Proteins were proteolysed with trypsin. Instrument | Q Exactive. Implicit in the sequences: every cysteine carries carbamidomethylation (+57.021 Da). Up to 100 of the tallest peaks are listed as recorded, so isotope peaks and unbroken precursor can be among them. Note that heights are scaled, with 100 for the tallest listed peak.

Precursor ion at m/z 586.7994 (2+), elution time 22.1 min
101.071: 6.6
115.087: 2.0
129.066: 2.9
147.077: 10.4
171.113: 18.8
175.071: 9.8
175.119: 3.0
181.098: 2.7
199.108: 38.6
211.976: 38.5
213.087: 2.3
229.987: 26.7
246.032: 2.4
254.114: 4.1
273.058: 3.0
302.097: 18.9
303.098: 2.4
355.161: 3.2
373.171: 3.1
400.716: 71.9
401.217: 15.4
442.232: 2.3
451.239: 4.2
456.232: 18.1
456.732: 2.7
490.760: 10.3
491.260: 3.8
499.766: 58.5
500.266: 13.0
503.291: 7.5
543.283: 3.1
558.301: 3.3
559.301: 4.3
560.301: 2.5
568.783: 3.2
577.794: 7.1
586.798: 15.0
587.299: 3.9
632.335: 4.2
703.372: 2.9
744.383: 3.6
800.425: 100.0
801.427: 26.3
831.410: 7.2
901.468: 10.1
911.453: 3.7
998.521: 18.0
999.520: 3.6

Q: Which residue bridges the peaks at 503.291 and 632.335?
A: The observed gap, 129.044, agrees with the residue mass of glutamate (E), 129.043.

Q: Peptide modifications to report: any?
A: No, nothing to report.

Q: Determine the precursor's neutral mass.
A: (m/z − 1.00728) × 2 = 1171.584 Da.

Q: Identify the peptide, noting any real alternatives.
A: SSPTPAEAKER [high]

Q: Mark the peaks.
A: 147.077 [a2] | 171.113 [int PT-CO] | 175.071 [b2] | 175.119 [y1] | 181.098 [int PT-H2O] | 199.108 [int PT] | 254.114 [b3-H2O] | 355.161 [b4-H2O] | 373.171 [b4] | 400.716 [y7^2+] | 401.217 [y7^2+ isotope] | 442.232 [y8-H2O^2+] | 451.239 [y8^2+] | 490.760 [y9-H2O^2+] | 491.260 [y9-H2O^2+ isotope] | 499.766 [y9^2+] | 500.266 [y9^2+ isotope] | 503.291 [y4] | 543.283 [y10^2+] | 577.794 [p-H2O^2+] | 586.798 [p^2+] | 587.299 [p^2+ isotope] | 632.335 [y5] | 703.372 [y6] | 800.425 [y7] | 801.427 [y7 isotope] | 901.468 [y8] | 998.521 [y9] | 999.520 [y9 isotope]

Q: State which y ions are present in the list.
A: y1, y4, y5, y6, y7, y8, y9 and y10.

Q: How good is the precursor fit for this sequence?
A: Calculated m/z: 586.7989; error: +0.8 ppm.

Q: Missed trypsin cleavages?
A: 1 missed, following K9.

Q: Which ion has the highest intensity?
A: That peak, m/z 800.425, is y7: the last 7 residues (PAEAKER), charge 1+.